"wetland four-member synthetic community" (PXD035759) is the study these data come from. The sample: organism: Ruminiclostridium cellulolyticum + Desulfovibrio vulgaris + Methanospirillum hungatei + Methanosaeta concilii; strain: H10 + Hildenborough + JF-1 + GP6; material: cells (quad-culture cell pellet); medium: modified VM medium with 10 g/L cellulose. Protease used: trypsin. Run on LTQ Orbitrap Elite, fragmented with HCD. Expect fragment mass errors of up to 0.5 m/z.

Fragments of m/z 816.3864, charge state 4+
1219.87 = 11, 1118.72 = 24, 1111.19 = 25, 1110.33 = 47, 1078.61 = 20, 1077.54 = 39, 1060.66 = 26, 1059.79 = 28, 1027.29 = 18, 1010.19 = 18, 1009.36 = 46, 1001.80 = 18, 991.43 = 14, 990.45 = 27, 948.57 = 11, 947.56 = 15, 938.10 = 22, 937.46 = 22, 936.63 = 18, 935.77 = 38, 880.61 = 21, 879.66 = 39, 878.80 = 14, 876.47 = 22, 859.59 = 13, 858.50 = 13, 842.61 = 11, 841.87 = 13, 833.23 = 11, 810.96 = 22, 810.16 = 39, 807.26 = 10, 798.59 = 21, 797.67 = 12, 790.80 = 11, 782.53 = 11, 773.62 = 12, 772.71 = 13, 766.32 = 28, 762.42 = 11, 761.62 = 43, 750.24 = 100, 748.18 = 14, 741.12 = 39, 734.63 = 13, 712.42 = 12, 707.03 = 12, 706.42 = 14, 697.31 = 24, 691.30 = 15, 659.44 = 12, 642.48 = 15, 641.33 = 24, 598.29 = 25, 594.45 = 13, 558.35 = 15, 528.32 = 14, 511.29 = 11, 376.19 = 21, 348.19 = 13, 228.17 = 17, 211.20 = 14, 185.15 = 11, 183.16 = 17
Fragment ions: [(348.19, "y3"), (511.29, "y4"), (598.29, "y5"), (876.47, "y7"), (990.45, "y8"), (1077.54, "y9"), (1219.87, "y21++"), (185.15, "b2"), (641.33, "b8"), (712.42, "b9"), (734.63, "b15++"), (798.59, "b17++"), (833.23, "b18-H2O++"), (991.43, "y8 13C"), (1078.61, "y9 13C")]
Best candidate: LAPGGSTGAIPFRIEGASPYDQSNDYSYNSK (confidence 99%)
Calculated mass: 3261.5214 Da; Precursor error: -1.5 ppm; Intensity explained: 20%